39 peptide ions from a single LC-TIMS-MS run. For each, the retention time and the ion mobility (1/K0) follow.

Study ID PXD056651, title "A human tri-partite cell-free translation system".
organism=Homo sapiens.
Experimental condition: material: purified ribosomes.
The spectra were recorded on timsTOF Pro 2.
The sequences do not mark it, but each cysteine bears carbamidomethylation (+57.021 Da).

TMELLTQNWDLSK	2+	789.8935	84.8	1.023
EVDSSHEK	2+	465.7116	0.8	0.802
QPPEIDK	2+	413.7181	16.8	0.746
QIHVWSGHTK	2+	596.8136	17.5	0.909
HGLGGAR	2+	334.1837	7.1	0.700
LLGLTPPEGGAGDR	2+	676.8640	64.1	0.960
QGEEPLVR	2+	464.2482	23.8	0.800
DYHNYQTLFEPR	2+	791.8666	63.0	1.038
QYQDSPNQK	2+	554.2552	9.0	0.839
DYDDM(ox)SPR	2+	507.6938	14.0	0.845
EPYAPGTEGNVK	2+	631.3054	25.3	0.920
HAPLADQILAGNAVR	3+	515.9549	58.4	0.846
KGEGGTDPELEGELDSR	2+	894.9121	37.3	1.067
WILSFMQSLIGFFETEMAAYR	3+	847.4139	107.5	1.053
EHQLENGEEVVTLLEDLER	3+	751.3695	103.8	0.910
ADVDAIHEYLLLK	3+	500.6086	78.9	0.855
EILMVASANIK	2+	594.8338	66.7	0.903
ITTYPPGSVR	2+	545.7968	33.7	0.865
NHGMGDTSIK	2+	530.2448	12.1	0.838
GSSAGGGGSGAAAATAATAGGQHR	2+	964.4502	16.1	1.255
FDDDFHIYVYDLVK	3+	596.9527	97.7	0.838
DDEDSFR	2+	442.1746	17.2	0.769
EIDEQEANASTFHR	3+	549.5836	29.1	0.833
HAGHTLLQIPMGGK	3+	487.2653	49.2	0.809
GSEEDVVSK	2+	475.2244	13.9	0.778
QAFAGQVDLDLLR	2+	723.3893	86.9	0.993
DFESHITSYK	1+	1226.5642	38.7	1.529
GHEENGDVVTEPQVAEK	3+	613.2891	29.2	0.886
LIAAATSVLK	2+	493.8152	57.7	0.821
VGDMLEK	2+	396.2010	24.7	0.729
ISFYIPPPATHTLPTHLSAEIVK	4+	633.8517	86.7	0.929
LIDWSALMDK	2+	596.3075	89.8	0.898
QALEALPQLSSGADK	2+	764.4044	64.1	1.021
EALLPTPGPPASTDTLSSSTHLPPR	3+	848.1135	75.6	1.061
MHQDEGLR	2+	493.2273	10.0	0.822
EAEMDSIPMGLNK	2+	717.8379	65.0	1.000
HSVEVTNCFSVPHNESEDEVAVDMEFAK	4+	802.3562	73.6	1.022
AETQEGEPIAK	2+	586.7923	16.5	0.860
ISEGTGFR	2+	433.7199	22.1	0.768